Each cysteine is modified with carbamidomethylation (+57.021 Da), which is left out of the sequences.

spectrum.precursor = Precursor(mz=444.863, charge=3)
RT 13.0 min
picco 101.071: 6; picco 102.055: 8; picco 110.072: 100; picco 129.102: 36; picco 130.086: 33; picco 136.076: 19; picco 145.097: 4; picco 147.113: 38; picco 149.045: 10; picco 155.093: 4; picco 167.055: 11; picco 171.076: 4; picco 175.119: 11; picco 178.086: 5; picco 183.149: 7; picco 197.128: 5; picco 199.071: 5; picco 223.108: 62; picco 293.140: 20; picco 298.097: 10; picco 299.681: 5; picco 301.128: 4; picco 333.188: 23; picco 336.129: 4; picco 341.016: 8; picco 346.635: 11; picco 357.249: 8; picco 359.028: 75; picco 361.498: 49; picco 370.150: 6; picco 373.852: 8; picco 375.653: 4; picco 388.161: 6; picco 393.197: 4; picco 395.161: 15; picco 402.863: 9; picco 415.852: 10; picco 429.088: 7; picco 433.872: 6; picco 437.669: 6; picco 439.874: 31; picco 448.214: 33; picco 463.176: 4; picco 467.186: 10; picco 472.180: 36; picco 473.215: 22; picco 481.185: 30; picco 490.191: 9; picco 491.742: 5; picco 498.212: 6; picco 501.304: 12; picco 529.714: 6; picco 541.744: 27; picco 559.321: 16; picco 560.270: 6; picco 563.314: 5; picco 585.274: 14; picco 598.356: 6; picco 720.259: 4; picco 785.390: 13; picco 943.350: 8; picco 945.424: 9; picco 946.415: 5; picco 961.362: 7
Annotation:
m/z 110.072: immonium H
m/z 136.076: immonium Y
m/z 175.119: y1
m/z 223.108: a2
m/z 293.140: y5^2
m/z 333.188: y3
m/z 361.498: y9^3
m/z 370.150: b3-H2O
m/z 388.161: b3
m/z 393.197: y7^2
m/z 415.852: y10^3
m/z 448.214: y4
m/z 473.215: y8^2
m/z 498.212: internal HCSL
m/z 541.744: y9^2
m/z 585.274: y5
m/z 785.390: y7
m/z 945.424: y8
First choice: SYHCSLHDASR
Certainty: 0.99
Not ruled out: -
Modifications: only the fixed ones | Molecular formula: C54H81N19O19S | Explained intensity: 44% | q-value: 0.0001 | From protein: Copine I (GL50803_008903, A8BCG1) | Position in protein: 46-56 | Observed mass: 1331.567 Da | Order not shown by the fragments: S5-L6, A9-S10

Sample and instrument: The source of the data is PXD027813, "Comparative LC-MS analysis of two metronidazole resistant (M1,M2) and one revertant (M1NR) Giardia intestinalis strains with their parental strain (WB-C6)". The sample analysed here came from Giardia lamblia ATCC 50803. Proteomic comparison of two UV-mutagenesis-derived, in vitro selected metronidazole-resistant Giardia intestinalis lines (M1, M2) and a spontaneous sensitive revertant (M1NR) with their parental line WB-C6, to find changes underlying metronidazole resistance. Four replicates per line were grown without metronidazole; M1 was also grown with 20 µM metronidazole. Sample conditions: material: trophozoite cells; medium: TYI-S-33; strain: WB-C6; genotype: parental, metronidazole sensitive. The digesting enzyme was trypsin. The peptide ions were fragmented by HCD; the mass spectrometer was Q Exactive Plus.